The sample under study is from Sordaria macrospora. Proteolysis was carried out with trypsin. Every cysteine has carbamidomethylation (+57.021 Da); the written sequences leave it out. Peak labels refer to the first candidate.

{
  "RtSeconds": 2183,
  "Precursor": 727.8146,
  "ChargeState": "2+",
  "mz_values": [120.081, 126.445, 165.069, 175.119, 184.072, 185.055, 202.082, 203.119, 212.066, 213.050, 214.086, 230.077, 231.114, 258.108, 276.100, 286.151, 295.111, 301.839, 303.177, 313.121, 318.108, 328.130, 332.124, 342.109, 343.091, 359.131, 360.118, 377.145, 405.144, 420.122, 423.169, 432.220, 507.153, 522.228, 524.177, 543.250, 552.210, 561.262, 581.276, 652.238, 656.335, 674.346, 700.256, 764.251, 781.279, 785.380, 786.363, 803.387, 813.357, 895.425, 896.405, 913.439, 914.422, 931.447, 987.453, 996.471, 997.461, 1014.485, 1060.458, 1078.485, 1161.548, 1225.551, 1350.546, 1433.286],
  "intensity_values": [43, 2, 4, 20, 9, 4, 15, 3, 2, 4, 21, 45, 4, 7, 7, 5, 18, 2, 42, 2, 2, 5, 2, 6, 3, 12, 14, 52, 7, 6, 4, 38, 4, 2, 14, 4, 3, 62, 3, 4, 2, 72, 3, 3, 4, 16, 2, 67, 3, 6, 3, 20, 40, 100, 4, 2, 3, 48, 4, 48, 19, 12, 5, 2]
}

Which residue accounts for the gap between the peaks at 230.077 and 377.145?
A gap of 147.068 fits phenylalanine (F), residue mass 147.068.

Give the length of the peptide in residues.
11 residues.

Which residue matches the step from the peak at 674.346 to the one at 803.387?
That is a gap of 129.041, so it matches glutamate (E) (residue mass 129.043).

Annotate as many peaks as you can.
y1 175.119, y2 303.177, y3 432.220, y4 561.262, y5 674.346, y6 803.387, y7 931.447, y8 1078.485, y9 1225.551, b2 230.077, b3 377.145, b4 524.177, b5 652.238, b6 781.279, y2-NH3 286.151, y4-H2O 543.250, y5-H2O 656.335, y6-H2O 785.380, y6-NH3 786.363, y7-H2O 913.439, y7-NH3 914.422, y8-CH4SO 1014.485, y9-CH4SO 1161.548, b2-H2O 212.066, b2-NH3 213.050, b3-H2O 359.131, b3-NH3 360.118, b4-NH3 507.153, b6-NH3 764.251, a2 202.082, internal-QE 258.108, internal-M(ox)Q 276.100, internal-FM(ox) 295.111, internal-M(ox)QE 405.144, internal-FM(ox)Q 423.169, internal-FM(ox)QE 552.210, Imm-F 120.081

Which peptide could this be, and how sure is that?
NDFM(ox)QELEEQR (prob. 99%)

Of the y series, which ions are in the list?
y1, y2, y3, y4, y5, y6, y7, y8 and y9.